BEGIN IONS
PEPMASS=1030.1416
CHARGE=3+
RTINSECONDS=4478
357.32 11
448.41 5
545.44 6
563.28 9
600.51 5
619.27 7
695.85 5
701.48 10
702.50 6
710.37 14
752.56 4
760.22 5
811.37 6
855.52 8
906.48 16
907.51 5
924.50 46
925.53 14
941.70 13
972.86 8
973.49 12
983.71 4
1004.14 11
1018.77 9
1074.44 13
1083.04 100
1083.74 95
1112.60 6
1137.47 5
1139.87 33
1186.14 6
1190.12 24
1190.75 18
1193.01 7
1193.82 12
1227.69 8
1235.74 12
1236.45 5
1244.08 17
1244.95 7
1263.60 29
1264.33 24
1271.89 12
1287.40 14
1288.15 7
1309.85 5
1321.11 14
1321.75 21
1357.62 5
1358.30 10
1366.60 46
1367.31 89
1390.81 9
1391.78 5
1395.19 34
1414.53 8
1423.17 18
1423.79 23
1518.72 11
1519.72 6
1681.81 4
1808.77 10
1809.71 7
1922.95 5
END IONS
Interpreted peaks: 357.32 [y_3 +LPK], 619.27 [y_5 +FD], 855.52 [y_7 +HV], 983.71 [y_8 +Q], 1112.60 [y_9 +E], 1227.69 [y_10 +D], 1390.81 [y_11 +Y], 1518.72 [y_13 +GA], 1681.81 [y_14 +Y], 941.70 [y_16++ +EA], 1083.04 [y_19++ +PAD], 1139.87 [y_20++ +I], 1190.12 [y_21++ +T], 1263.60 [y_22++ +F], 1321.11 [y_23++ +D], 972.86 [y_25+++ +KF], 448.41 [b_4], 563.28 [b_5 +D], 710.37 [b_6 +F], 811.37 [b_7 +T], 924.50 [b_8 +I], 1186.14 [b_21++], 1235.74 [b_22++ +V], 1366.60 [b_24++ +FD], 1423.17 [b_25++ +L], 701.48 [y_6-NH3], 906.48 [b_8-H2O], 1357.62 [b_24-H2O++], 702.50 [y_6-NH3 iso1], 925.53 [b_8 iso1], 1391.78 [y_11 iso1], 1519.72 [y_13 iso1]
First choice: GDKFDFTIPADEAYGAYDEQHVFDLPK - confident
Mods: none; Chemical formula: C142H198N32O46; Monoisotopic mass: 3087.4138 Da; Precursor mass error: -3.5 ppm; Bonds covered: 18 of 26; Observed mass: 3087.403 Da

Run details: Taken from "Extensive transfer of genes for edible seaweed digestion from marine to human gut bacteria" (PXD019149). In terms of species, the sample is from Bacteroides thetaiotaomicron. Conditions of this sample: strain: 3731. Digestion enzyme: trypsin. The fragmentation method was CID, and the measurements were made on LTQ Orbitrap Classic. Fragment masses are of low resolution, good to about 0.5 m/z.